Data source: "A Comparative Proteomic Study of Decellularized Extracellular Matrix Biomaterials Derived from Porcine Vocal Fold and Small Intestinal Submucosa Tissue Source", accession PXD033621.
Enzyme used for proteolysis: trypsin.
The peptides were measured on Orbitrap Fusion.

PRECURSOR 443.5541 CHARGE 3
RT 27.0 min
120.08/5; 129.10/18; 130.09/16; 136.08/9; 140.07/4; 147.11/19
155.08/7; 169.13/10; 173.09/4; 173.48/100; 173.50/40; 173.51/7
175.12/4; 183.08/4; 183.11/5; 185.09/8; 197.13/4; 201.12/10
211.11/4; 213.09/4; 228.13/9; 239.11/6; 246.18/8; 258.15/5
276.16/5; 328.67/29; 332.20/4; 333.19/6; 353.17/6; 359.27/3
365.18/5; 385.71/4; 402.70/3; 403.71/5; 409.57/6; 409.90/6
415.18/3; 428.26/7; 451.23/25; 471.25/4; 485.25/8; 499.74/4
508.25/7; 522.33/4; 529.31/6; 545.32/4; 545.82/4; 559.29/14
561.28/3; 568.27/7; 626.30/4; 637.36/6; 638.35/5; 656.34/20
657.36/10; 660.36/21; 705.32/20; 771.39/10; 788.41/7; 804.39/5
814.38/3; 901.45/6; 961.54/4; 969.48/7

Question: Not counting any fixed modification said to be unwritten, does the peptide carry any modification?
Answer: Modifications to report: none.

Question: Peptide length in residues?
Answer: It has 11 residues.

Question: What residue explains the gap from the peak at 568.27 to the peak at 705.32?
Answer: The spacing of 137.05 matches histidine (H), whose residue mass is 137.06.

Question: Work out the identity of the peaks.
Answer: 147.11 (y1) | 276.16 (y2) | 568.27 (y4) | 705.32 (y5) | 353.17 (y5++) | 804.39 (y6) | 402.70 (y6++) | 901.45 (y7) | 451.23 (y7++) | 508.25 (y8++) | 129.10 (y1-H2O) | 130.09 (y1-NH3) | 258.15 (y2-H2O) | 499.74 (y8-NH3++) | 183.08 (b2-H2O) | 173.09 (a2) | 626.30 (int PVHYE) | 136.08 (Imm-Y)

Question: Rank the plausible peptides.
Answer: EALNPVHYEEK
How sure: 99%
Alternatives: n/a